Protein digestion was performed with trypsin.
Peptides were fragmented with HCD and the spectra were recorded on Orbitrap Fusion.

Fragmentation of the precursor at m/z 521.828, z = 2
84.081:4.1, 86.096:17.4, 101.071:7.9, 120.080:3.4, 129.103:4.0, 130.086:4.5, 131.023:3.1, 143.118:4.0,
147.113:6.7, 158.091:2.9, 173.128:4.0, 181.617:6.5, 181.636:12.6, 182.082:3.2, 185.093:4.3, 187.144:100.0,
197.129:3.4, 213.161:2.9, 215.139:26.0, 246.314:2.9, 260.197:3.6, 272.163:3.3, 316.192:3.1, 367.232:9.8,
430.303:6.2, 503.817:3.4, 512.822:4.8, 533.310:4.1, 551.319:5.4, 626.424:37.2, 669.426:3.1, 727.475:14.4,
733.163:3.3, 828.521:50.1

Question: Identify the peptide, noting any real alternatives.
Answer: {"TLTTPVGLIK": 0.99}

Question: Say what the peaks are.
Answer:
84.081: K-17 immonium
86.096: L/I immonium
129.103: y1-18
130.086: y1-17
147.113: y1
187.144: a2
197.129: b2-18
215.139: b2
260.197: y2
316.192: b3
430.303: y4
512.822: p-18^2+
626.424: y6
727.475: y7
828.521: y8

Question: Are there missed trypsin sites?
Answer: Missed cleavages: none.

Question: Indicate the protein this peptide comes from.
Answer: Phosphoinositide phospholipase C 2 (PLC2, Q39033), residues 167 to 176; the same sequence is also encoded elsewhere (other genes: 1).

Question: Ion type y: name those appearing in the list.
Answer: y1, y2, y4, y6, y7 and y8.